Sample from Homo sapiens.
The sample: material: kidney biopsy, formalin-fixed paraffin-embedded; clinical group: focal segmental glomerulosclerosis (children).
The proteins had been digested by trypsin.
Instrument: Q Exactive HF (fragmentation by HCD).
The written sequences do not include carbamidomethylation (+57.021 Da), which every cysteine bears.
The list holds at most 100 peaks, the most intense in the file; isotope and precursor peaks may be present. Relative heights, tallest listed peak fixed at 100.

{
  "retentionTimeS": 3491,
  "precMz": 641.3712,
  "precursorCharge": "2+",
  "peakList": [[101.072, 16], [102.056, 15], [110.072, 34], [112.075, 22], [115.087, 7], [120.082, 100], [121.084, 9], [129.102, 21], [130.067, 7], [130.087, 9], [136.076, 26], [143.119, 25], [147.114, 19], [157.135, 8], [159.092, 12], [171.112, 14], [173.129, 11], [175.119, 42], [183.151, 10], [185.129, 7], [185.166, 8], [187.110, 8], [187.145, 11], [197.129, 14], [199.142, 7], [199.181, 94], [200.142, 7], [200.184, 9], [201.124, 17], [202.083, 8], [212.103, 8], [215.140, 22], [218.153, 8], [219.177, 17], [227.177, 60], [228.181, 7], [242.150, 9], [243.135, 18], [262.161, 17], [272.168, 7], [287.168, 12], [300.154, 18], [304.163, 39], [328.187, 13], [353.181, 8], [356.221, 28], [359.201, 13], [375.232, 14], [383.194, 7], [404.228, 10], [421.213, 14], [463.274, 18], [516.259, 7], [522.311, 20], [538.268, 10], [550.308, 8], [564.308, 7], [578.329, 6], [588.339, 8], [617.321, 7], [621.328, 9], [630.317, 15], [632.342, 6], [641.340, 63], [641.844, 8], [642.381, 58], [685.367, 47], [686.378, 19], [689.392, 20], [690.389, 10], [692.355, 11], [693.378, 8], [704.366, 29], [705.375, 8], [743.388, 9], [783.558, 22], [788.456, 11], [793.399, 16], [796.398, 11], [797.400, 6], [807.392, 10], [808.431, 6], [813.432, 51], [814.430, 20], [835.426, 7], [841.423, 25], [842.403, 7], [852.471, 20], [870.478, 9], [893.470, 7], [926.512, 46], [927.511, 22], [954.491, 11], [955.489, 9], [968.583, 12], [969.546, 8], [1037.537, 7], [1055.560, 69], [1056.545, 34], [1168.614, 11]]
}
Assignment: LLELQYFISR
Assignment confidence: 99%
Other possibilities: none
Formula: C61H96N14O16
Calculated mass: 1280.7129 Da
Precursor mass error: +11.7 ppm
Explained intensity: 40%
Protein's organism: Homo sapiens
Precursor neutral mass: 1280.728 Da
Residues the ladder does not order: I8-S9
Fragment annotation: 175.119: y1; 375.232: y3; 522.311: y4; 685.367: y5; 813.432: y6; 926.512: y7; 1055.560: y8; 227.177: b2; 356.221: b3; 796.398: y6-NH3; 1037.537: y8-H2O; 743.388: b6-NH3; 199.181: a2; 101.072: imm(Q); 102.056: imm(E); 120.082: imm(F); 136.076: imm(Y); 121.084: imm(F) 13C; 200.184: a2 13C; 228.181: b2 13C; 797.400: y6-NH3 13C; 814.430: y6 13C; 927.511: y7 13C